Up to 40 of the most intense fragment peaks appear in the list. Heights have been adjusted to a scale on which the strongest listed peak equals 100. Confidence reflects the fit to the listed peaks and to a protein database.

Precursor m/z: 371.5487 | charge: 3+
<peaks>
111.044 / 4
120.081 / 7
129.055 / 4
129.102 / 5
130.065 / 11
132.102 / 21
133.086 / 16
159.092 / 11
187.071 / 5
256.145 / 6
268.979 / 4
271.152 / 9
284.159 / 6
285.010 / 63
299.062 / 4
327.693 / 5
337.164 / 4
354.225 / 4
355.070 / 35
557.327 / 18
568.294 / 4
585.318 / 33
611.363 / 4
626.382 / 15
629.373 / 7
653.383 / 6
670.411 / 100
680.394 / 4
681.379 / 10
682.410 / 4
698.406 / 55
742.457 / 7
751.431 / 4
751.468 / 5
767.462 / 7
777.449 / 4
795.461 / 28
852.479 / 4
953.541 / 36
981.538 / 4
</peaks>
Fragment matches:
m/z 132.102: y1
m/z 585.318: b5
m/z 698.406: b6
m/z 795.461: b7
m/z 981.538: b8
m/z 568.294: b5-NH3
m/z 284.159: b5-H2O++
m/z 680.394: b6-H2O
m/z 681.379: b6-NH3
m/z 777.449: b7-H2O
m/z 557.327: a5
m/z 670.411: a6
m/z 767.462: a7
m/z 953.541: a8
m/z 159.092: imm(W)
Putative IDs: {"RRNGTLPWL": "99%"}
Chemical formula: C50H81N17O12
Mass error: -0.7 ppm
Matched intensity: 58%
Bond coverage: 4 of 8
Taxon: Homo sapiens
Precursor neutral mass: 1111.624 Da

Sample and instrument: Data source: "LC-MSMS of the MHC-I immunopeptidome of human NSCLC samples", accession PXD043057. The sample originates from Homo sapiens. The sample: material: lung tumor tissue; clinical group: non-small cell lung carcinoma; extract: MHC class I immunoprecipitation (W6/32), eluted peptides. No protease step here; the peptides were measured undigested. MS used: orbitrap.